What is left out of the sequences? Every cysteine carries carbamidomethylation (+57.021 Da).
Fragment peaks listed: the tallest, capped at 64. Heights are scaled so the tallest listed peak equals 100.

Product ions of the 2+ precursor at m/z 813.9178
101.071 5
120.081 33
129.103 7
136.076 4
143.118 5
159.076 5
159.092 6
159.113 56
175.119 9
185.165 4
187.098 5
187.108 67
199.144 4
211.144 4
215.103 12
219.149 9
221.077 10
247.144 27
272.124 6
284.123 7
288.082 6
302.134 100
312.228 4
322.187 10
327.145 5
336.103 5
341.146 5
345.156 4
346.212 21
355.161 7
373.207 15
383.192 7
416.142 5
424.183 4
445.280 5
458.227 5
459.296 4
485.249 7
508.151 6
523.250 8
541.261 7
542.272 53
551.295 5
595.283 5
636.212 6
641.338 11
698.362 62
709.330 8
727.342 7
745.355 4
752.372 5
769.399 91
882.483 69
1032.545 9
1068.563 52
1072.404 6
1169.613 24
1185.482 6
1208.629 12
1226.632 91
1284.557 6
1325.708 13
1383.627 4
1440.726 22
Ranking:
1. SVDVGTWIAGVGYRF	near certain, 99%
Modified residues: none; Theoretical neutral mass: 1625.8202 Da; Matched intensity: 78%
Marked peaks: 120.081 (F immonium) | 136.076 (Y immonium) | 159.076 (int(GT)) | 159.092 (W immonium) | 159.113 (a2) | 187.108 (b2) | 215.103 (int(VD)) | 272.124 (int(DVG)) | 284.123 (b3-18) | 302.134 (b3) | 322.187 (y2) | 327.145 (int(GTW-18)) | 345.156 (int(GTW)) | 383.192 (b4-18) | 458.227 (b5) | 485.249 (y3) | 541.261 (b6-18) | 542.272 (y4) | 641.338 (y5) | 698.362 (y6) | 727.342 (b7-18) | 745.355 (b7) | 752.372 (y7-17) | 769.399 (y7) | 882.483 (y8) | 1068.563 (y9) | 1169.613 (y10) | 1208.629 (y11-18) | 1226.632 (y11) | 1325.708 (y12) | 1440.726 (y13)

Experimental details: The digest was prepared with trypsin. The spectra were recorded on Q Exactive HF.